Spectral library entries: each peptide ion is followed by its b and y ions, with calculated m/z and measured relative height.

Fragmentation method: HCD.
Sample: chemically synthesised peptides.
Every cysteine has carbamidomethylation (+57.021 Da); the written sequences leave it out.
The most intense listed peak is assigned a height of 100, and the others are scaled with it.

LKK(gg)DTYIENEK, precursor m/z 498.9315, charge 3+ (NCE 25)
```
• [147.113,3] [y1]
• [242.186,4] [b2]
• [276.155,2] [y2]
• [300.179,7] [b4^2+]
• [316.666,19] [y5^2+]
• [350.703,10] [b5^2+]
• [390.198,12] [y3]
• [398.198,8] [y6^2+]
• [432.235,27] [b6^2+]
• [448.722,4] [y7^2+]
• [484.324,2] [b3]
• [488.777,11] [b7^2+]
• [519.241,78] [y4]
• [553.298,3] [b8^2+]
• [599.351,9] [b4]
• [627.304,15] [y9^2+]
• [632.325,100] [y5]
• [674.841,2] [b10^2+]
• [691.352,38] [y10^2+]
• [700.399,14] [b5]
• [795.388,23] [y6]
• [863.462,32] [b6]
• [896.436,7] [y7]
• [976.546,2] [b7]
• [1011.463,2] [y8]
```

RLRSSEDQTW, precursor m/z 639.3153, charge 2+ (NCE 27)
```
• [205.097,10] [y1]
• [306.145,6] [y2]
• [365.204,8] [b6^2+]
• [422.717,100] [b7^2+]
• [426.294,3] [b3]
• [434.203,7] [y3]
• [486.746,11] [b8^2+]
• [537.270,16] [b9^2+]
• [844.427,18] [b7]
• [1121.522,3] [y9]
```

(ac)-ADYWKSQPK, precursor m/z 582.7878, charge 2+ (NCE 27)
```
• [147.113,8] [y1]
• [229.082,20] [b2]
• [244.166,100] [y2]
• [372.224,7] [y3]
• [387.219,22] [y6^2+]
• [392.145,72] [b3]
• [459.256,63] [y4]
• [468.751,91] [y7^2+]
• [526.264,85] [y8^2+]
• [578.225,24] [b4]
• [587.351,100] [y5]
• [773.430,96] [y6]
• [793.352,10] [b6]
• [921.410,18] [b7]
• [936.494,16] [y7]
• [1051.521,13] [y8]
```

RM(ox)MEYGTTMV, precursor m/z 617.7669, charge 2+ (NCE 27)
```
• [118.086,7] [y1]
• [249.127,36] [y2]
• [350.174,6] [y3]
• [392.659,4] [b6^2+]
• [443.183,6] [b7^2+]
• [564.227,10] [b4]
• [727.290,10] [b5]
• [784.312,14] [b6]
• [885.359,29] [b7]
• [986.407,100] [b8]
• [1117.448,23] [b9]
```

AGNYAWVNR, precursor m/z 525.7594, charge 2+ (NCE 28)
```
• [129.066,6] [b2]
• [175.119,6] [y1]
• [243.109,29] [b3]
• [289.162,14] [y2]
• [388.230,28] [y3]
• [404.709,2] [y6^2+]
• [406.172,8] [b4]
• [461.730,1] [y7^2+]
• [477.209,6] [b5]
• [574.310,86] [y4]
• [645.347,100] [y5]
• [663.289,2] [b6]
• [808.410,30] [y6]
• [922.453,5] [y7]
• [979.474,5] [y8]
```

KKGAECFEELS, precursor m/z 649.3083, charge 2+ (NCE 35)
```
• [106.050,50] [y1]
• [219.134,98] [y2]
• [257.197,36] [b2]
• [314.219,6] [b3]
• [337.668,11] [b6^2+]
• [348.177,4] [y3]
• [385.256,18] [b4]
• [411.202,25] [b7^2+]
• [475.724,61] [b8^2+]
• [514.298,32] [b5]
• [540.245,100] [b9^2+]
• [596.787,19] [b10^2+]
• [674.329,28] [b6]
• [821.397,30] [b7]
• [950.440,43] [b8]
• [1079.483,89] [b9]
• [1192.567,4] [b10]
```

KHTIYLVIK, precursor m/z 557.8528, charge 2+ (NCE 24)
```
• [147.113,5] [y1]
• [260.197,5] [y2]
• [266.161,9] [b2]
• [367.209,1] [b3]
• [428.258,2] [b7^2+]
• [484.800,20] [b8^2+]
• [493.805,100] [y8^2+]
• [635.413,2] [y5]
• [748.497,4] [y6]
• [756.440,1] [b6]
• [849.544,26] [y7]
• [855.509,7] [b7]
• [968.593,6] [b8]
• [986.603,16] [y8]
```

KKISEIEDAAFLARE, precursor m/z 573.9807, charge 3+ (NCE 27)
```
• [129.102,7] [b2^2+]
• [148.060,14] [y1]
• [244.645,5] [y4^2+]
• [257.197,2] [b2]
• [304.162,6] [y2]
• [318.179,19] [y5^2+]
• [350.224,4] [b6^2+]
• [353.698,5] [y6^2+]
• [370.281,2] [b3]
• [375.199,49] [y3]
• [414.745,9] [b7^2+]
• [446.730,1] [y8^2+]
• [457.313,2] [b4]
• [472.258,31] [b8^2+]
• [488.283,73] [y4]
• [507.777,31] [b9^2+]
• [543.295,31] [b10^2+]
• [586.356,10] [b5]
• [616.830,17] [b11^2+]
• [635.351,100] [y5]
• [673.372,7] [b12^2+]
• [699.440,12] [b6]
• [706.388,61] [y6]
• [708.890,2] [b13^2+]
• [777.425,18] [y7]
• [786.941,2] [b14^2+]
• [796.420,3] [y14^2+]
• [828.483,9] [b7]
• [892.452,25] [y8]
• [943.509,9] [b8]
• [1014.547,11] [b9]
• [1021.495,7] [y9]
• [1085.584,14] [b10]
• [1232.652,3] [b11]
```

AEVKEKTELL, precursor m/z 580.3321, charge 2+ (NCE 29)
```
• [132.102,23] [y1]
• [201.087,100] [b2]
• [245.186,50] [y2]
• [300.155,28] [b3]
• [374.229,2] [y3]
• [428.250,4] [b4]
• [430.758,15] [y7^2+]
• [458.243,15] [b8^2+]
• [475.276,4] [y4]
• [480.292,65] [y8^2+]
• [514.785,41] [b9^2+]
• [544.814,8] [y9^2+]
• [557.293,11] [b5]
• [603.371,14] [y5]
• [685.388,8] [b6]
• [732.414,42] [y6]
• [786.436,6] [b7]
• [860.509,51] [y7]
• [959.577,27] [y8]
```

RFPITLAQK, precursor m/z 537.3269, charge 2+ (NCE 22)
```
• [147.113,65] [y1]
• [275.171,48] [y2]
• [304.177,8] [b2]
• [346.208,33] [y3]
• [364.726,20] [b6^2+]
• [400.245,46] [b7^2+]
• [459.293,12] [y4]
• [464.274,7] [b8^2+]
• [514.314,13] [b4]
• [560.340,11] [y5]
• [615.361,24] [b5]
• [728.445,59] [b6]
• [770.477,14] [y7]
• [799.482,100] [b7]
• [917.545,24] [y8]
• [927.541,96] [b8]
```